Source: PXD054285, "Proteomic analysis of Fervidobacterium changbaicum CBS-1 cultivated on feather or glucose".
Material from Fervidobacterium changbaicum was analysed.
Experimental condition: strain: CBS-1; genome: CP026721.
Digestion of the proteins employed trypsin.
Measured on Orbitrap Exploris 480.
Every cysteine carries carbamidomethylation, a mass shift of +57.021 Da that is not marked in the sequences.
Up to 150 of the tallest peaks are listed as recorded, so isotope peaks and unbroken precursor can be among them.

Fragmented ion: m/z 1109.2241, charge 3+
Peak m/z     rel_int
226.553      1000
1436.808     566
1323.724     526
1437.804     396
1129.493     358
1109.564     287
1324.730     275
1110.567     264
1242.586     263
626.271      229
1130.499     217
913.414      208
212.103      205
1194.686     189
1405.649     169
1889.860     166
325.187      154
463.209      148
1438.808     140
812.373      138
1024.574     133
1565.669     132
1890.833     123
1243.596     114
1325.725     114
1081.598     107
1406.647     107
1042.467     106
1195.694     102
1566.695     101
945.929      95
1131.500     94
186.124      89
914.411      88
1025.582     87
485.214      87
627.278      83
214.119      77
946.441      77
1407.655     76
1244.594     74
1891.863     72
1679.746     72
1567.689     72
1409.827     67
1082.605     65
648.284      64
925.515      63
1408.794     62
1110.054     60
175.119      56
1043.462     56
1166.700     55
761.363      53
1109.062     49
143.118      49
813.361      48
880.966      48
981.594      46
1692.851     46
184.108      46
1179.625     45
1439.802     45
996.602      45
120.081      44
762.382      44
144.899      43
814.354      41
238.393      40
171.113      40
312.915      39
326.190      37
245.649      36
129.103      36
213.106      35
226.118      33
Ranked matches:
* NVLEALREVGIEIPNLCYLSETSVYGACR, probability 0.99
Elemental formula: C144H233N39O47S2; Mass error: +0.7 ppm; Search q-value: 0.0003; Precursor neutral mass: 3324.650 Da; Residues whose order the peaks leave open: N1-V2, L3-E8, P14-L16, S23-V24, G26-C28
Assignments: 175.119 y1, 463.209 y4, 626.271 y5, 812.373 y7, 913.414 y8, 1042.467 y9, 1129.493 y10, 1242.586 y11, 1405.649 y12, 1565.669 y13, 1889.860 y16, 214.119 b2, 925.515 b8, 1024.574 b9, 1081.598 b10, 1194.686 b11, 1323.724 b12, 1436.808 b13, 186.124 a2, 143.118 internal GI-CO, 171.113 internal GI, 184.108 internal PN-CO, 212.103 internal PN, 325.187 internal IPN, 648.284 internal PNLCY, 761.363 internal PNLCYL, 213.106 internal PN iso1, 326.190 internal IPN iso1, 627.278 y5 iso1, 914.411 y8 iso1, 1025.582 b9 iso1, 1043.462 y9 iso1, 1082.605 b10 iso1, 1130.499 y10 iso1, 1131.500 y10 iso2, 1195.694 b11 iso1, 1243.596 y11 iso1, 1244.594 y11 iso2, 1324.730 b12 iso1, 1325.725 b12 iso2, 1406.647 y12 iso1, 1407.655 y12 iso2, 1437.804 b13 iso1, 1438.808 b13 iso2, 1439.802 b13 iso3